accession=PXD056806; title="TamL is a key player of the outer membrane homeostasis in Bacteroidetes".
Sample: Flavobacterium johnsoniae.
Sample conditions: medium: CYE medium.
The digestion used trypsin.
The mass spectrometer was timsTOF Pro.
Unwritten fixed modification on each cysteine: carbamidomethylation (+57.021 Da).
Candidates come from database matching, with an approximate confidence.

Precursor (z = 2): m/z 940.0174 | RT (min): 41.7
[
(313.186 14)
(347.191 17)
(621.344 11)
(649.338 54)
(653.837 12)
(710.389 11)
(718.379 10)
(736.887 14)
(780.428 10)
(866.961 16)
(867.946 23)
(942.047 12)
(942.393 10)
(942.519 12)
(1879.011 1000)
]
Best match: ALQAQHPDKSVMLIAEK
Confidence in the match: 90%
Modified residues: none
Formula: C82H139N23O25S
Monoisotopic mass: 1878.0033 Da
Precursor mass error: +9.0 ppm
Explained intensity: 92%
Backbone bonds with an ion: 5 of 16
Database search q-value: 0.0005
Precursor neutral mass: 1878.020 Da
Fragment matches: y(3)+ = 347.191 | b(3)+ = 313.186 | b(6)+ = 649.338 | b(12)++ = 653.837 | b(16)++ = 866.961 | a(6)+ = 621.344 | prec+ = 1879.011